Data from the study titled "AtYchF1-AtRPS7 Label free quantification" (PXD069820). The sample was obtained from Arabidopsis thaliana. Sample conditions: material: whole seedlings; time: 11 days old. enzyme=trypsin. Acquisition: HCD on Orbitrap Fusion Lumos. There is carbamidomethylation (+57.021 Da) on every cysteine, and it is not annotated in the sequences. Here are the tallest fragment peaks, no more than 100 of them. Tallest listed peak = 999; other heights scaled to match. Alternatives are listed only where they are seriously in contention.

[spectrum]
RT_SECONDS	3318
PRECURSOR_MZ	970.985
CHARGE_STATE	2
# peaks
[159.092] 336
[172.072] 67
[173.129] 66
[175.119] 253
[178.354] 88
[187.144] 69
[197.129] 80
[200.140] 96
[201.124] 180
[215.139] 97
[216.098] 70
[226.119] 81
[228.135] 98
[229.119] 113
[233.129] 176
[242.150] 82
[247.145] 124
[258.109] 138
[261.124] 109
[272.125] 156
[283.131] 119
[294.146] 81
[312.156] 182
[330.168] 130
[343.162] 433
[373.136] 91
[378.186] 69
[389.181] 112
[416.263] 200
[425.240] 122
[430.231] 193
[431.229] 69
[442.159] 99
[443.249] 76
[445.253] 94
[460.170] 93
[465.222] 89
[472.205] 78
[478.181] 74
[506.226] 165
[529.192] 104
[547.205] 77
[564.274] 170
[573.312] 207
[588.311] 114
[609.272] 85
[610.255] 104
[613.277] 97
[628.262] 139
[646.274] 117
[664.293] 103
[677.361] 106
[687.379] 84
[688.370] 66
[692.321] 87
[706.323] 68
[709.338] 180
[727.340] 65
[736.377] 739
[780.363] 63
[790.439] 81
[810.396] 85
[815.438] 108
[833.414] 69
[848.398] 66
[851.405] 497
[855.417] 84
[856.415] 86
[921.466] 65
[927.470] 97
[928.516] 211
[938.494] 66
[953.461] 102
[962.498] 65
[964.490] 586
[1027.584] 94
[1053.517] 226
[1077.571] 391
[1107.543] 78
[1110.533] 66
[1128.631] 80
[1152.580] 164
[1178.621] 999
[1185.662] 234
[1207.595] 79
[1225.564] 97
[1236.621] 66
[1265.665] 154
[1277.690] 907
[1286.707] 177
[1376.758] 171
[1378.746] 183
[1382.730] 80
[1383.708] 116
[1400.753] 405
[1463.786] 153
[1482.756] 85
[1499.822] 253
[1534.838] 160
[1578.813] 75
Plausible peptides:
* SSTSDSVVTLLDYGAGNVR, 99%
Mods: none | Chemical formula: C81H133N23O32 | Intensity explained: 37% | Backbone bonds with an ion: 13 of 18 | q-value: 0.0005 | Precursor neutral mass: 1939.955 Da | Cleavage: one end was not made by the enzyme | Order not fixed by the main ion series: S2-S4, G14-A15, G16-V18
Annotation:
y11	1178.621
y12	1277.690
y7	736.377
y9	964.490
y8	851.405
y10	1077.571
y1	175.119
y6	573.312
y13	1376.758
y14	1463.786
b3-H2O	258.109
b7-H2O	646.274
y18++	927.470
y4	445.253
b5-H2O	460.170
b6-H2O	547.205
TLLD internal	443.249
y15	1578.813
b5	478.181